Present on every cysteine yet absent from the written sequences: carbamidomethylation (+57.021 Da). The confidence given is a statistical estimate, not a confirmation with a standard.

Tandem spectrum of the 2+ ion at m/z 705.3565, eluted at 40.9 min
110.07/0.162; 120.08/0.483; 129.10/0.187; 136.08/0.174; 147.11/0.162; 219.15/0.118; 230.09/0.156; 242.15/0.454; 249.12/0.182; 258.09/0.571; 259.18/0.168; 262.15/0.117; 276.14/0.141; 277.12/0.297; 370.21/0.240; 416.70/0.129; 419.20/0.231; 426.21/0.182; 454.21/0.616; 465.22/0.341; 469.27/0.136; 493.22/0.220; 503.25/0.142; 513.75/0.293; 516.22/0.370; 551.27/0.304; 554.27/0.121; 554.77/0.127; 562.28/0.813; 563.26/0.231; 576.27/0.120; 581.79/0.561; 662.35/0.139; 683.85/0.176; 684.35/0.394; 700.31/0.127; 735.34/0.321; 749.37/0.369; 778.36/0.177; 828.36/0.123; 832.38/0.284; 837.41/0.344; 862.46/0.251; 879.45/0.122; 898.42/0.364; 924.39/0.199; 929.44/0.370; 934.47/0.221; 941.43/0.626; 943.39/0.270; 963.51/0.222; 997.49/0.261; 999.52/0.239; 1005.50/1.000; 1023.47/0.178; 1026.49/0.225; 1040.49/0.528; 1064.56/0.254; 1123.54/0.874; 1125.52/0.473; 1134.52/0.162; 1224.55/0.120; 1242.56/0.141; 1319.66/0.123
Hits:
1. AGLQVYNK[Carbamyl]CWK - fairly confident, 90%
Modifications: carbamylation on K8; Chemical formula: C63H96N18O17S; Calculated monoisotopic mass: 1408.6922 Da; Mass error: +4.5 ppm; Backbone bonds with an ion: 6 of 10; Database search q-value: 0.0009; Protein match: CD59 glycoprotein (CD59, P13987); Residues: 56-66; Organism: Homo sapiens; Precursor neutral mass: 1408.698 Da
Annotated peaks: y6 941.43 | y7 1040.49 | b3 242.15 | b4 370.21 | y3 493.22 | y6-NH3 924.39 | y1-H2O 129.10 | y7-NH3 1023.47 | y5 778.36 | imm(Y) 136.08 | y1 147.11 | b5 469.27

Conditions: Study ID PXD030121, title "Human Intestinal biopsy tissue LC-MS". The biological material was derived from Homo sapiens. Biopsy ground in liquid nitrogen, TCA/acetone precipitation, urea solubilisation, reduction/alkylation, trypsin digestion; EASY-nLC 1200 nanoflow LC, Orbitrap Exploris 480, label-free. The sample: material: colon biopsy tissue; clinical group: severe ulcerative colitis; treatment: none (no infliximab history). Cleavage enzyme: trypsin. Mass spectrometer Orbitrap Exploris 480, fragmentation HCD.